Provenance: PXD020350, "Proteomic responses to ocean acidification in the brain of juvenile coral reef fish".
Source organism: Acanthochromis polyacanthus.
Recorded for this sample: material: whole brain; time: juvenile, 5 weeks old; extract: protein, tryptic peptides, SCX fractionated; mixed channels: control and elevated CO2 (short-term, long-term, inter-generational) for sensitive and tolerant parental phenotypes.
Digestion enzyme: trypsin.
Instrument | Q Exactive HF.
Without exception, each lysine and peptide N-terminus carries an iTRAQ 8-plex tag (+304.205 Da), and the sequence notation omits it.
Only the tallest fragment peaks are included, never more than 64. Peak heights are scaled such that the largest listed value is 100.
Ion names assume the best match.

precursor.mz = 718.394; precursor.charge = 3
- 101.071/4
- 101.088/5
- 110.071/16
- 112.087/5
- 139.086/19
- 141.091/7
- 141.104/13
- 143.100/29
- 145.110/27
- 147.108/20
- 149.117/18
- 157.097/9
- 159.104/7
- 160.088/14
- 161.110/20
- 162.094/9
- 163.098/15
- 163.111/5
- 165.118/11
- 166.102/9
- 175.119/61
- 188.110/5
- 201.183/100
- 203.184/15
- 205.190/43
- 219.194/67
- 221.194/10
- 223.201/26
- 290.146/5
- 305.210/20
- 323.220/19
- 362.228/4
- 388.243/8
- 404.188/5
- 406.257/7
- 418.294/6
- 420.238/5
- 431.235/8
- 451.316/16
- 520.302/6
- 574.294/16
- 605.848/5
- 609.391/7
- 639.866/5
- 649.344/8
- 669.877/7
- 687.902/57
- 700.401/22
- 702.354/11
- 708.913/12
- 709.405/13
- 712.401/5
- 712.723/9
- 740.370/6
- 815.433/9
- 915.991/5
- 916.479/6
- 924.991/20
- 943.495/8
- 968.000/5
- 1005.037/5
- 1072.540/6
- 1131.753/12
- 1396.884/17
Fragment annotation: y1 at 175.119, y2 at 290.146, y3 at 404.188, y5 at 574.294, y6 at 702.354, y7 at 815.433, y8 at 943.495, y9 at 1072.540, b1 at 406.257, b2 at 520.302, b3 at 649.344, b5²⁺ at 605.848, b6²⁺ at 669.877, precursor-NH3³⁺ at 712.723, imm(Q) at 101.071, imm(R-NH3) at 112.087, cleaved tag at 305.210
Putative peptide: TNEKEQLQGLNDR [0.99]
Modified residues: only the fixed ones
Chemical formula: C76[13C]14H153N27[15N]2O31
Bond coverage: 11 of 12
Order taken from the database: G9-L10